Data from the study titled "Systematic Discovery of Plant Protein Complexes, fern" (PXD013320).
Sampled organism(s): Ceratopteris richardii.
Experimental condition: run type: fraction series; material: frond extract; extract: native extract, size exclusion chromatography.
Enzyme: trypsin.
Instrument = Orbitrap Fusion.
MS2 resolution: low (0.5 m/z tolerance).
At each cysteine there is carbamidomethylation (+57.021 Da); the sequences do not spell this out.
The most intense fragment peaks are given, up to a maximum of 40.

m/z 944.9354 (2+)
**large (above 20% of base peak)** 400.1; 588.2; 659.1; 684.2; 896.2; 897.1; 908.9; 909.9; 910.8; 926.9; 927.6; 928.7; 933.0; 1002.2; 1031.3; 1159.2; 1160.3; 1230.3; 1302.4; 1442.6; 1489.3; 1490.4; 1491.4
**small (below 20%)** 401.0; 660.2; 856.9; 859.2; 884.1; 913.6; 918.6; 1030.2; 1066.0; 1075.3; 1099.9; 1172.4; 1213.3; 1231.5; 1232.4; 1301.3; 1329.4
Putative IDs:
* GVNECGIESNAVAGMPAGR, 0.90
Molecular formula: C75H125N25O28S2
Error: -0.3 ppm
Backbone bonds with an ion: 5 of 18
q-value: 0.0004
Order taken from the database: G1-C5, G6-I7, S9-V12, G14-R19
Peak identities: y4 or b4 = 400.1; y6 = 588.2; y7 = 659.1; y7 iso1 = 660.2; b8 = 859.2; y11 = 1030.2; y12 = 1159.2; y12 iso1 = 1160.3; b12-NH3 = 1213.3; b12 = 1230.3; b12 iso1 = 1231.5; b13 = 1301.3; y14 = 1329.4; y15 or b15 = 1489.3